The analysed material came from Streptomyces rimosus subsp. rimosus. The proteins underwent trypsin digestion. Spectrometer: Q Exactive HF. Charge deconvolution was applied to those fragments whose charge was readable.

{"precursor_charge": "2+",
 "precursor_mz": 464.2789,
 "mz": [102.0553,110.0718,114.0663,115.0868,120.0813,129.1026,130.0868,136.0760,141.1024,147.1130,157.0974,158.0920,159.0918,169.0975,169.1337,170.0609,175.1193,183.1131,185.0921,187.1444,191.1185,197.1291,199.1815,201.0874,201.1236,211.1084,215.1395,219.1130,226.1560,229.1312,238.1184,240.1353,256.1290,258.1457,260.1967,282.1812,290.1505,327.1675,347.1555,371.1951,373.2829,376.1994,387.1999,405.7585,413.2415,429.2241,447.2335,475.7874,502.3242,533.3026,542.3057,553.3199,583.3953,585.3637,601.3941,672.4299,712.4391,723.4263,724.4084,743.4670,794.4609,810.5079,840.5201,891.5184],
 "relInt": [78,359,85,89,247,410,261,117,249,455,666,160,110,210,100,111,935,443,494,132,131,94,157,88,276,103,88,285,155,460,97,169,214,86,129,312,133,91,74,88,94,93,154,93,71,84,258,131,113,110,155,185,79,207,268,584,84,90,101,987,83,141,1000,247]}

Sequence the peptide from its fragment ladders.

A neutral mass of 926.543 Da follows from the precursor at m/z 464.2789 with charge 2+.

y series, read from the C-terminus, starting from water plus a proton (19.018):
y1 147.1130: +128.0952 = K
y2 260.1967: +113.0837 = L/I
y3 373.2829: +113.0862 = L/I
y4 502.3242: +129.0413 = E
y5 601.3941: +99.0699 = V
y6 672.4299: +71.0358 = A
y7 743.4670: +71.0371 = A
y8 840.5201: +97.0531 = P
Remainder from the last y ion to MH+: 87.03 = S

From the N-terminus, the b series, with one proton (1.007) as its origin:
b2 185.0921: +184.0848 = maybe P + S; order not shown
b3 256.1290: +71.0369 = A
b4 327.1675: +71.0385 = A

Peptide match SPAAVELLK; calc. mass 926.544 Da. Telling L from I takes more than these masses.

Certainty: 99%
Peak labels:
147.1130	y1
260.1967	y2
373.2829	y3
502.3242	y4
601.3941	y5
672.4299	y6
743.4670	y7
840.5201	y8
185.0921	b2
256.1290	b3
327.1675	b4
129.1026	y1-18
130.0868	y1-17
238.1184	b3-18
157.0974	a2
240.1353	internal-PAA
371.1951	internal-AAVE
413.2415	internal-AVEL
102.0553	imm E